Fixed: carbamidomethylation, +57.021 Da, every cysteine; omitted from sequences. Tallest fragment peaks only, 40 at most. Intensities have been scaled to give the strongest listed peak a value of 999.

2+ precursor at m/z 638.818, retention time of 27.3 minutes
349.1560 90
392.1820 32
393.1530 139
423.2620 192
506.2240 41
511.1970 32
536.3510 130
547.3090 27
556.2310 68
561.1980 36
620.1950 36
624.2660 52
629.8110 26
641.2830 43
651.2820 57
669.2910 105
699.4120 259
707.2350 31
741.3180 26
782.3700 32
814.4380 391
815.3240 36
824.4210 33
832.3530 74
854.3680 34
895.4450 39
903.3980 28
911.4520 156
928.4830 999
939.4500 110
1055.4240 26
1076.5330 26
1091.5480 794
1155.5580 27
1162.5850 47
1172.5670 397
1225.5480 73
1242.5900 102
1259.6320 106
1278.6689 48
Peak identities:
- 423.2620: y3
- 536.3510: y4
- 699.4120: y5
- 814.4380: y6
- 928.4830: y7
- 1091.5480: y8
- 1162.5850: y9
- 349.1560: b3
- 854.3680: b7
- 911.4520: y7-NH3
- 561.1980: b5-NH3
- 629.8110: parent-H2O++
- 392.1820: internal DYL
- 506.2240: internal NDYL
Candidates, best first:
- NAYNDYLYLK, probability 99%
PTMs: none; Formula: C60H85N13O18; Share of listed intensity explained: 65%; Bonds covered: 7 of 9; Neutral mass: 1275.621 Da; Residues the ladder does not order: Y8-K10

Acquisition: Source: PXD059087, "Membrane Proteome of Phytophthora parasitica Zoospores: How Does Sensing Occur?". The sample originates from Phytophthora nicotianae. Recorded for this sample: material: zoospore flagella membrane fraction; time: zoospore stage; medium: V8 liquid medium, then 2% water agar for 7 days, zoospores released in water; extract: membrane-enriched (Mem-PER), SDS-PAGE gel band in-gel tryptic digest. Proteins were subjected to digestion with trypsin. Instrument: timsTOF Pro.